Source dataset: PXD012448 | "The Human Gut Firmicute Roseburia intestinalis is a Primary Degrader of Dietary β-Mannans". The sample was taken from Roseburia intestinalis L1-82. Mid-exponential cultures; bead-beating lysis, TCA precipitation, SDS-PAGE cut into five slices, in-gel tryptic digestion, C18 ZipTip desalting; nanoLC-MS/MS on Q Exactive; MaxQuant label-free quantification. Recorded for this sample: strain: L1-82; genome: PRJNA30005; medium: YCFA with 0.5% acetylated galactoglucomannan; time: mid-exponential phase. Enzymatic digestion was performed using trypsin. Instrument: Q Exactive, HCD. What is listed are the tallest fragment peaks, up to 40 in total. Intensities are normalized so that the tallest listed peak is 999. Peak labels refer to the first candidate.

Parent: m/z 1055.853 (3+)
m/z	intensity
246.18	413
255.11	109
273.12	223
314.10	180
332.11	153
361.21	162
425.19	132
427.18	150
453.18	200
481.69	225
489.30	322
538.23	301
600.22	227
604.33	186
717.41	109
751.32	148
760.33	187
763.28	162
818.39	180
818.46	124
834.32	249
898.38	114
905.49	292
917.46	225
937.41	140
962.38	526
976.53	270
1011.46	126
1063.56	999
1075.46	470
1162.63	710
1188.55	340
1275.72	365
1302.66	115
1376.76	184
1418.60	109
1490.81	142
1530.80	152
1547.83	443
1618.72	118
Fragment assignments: y10 1063.56, y11 1162.63, b8 962.38, b9 1075.46, y15 1547.83, y2 246.18, y12 1275.72, b10 1188.55, y4 489.30, b9(2+) 538.23, y8 905.49, y9 976.53, b7 834.32, b5 600.22, b8(2+) 481.69, int. GNT 273.12, b4 453.18, b13(2+) 760.33, y5 604.33, y13 1376.76, int. DDT-H2O 314.10, y3 361.21, b6 763.28, int. DDT 332.11, y15-NH3 1530.80, b13-H2O(2+) 751.32, y14 1490.81, a4 425.19, b9-CH4SO 1011.46, y7 818.46, b14 1618.72, b8-CH4SO 898.38, b12 1418.60, y6 717.41, int. GNT-H2O 255.11
Best match: SNNHM[Oxidation]YAQIIDDTVGNTLVSASTLDKDVK
Match probability: 0.99
Mods: oxidation on M5
Cleavages seen: 23 of 28
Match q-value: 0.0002
Source protein: Large ribosomal subunit protein uL18 (rplR, C7GCY8)
Organism: Roseburia intestinalis
Order not shown by the fragments: S1-H4, V28-K29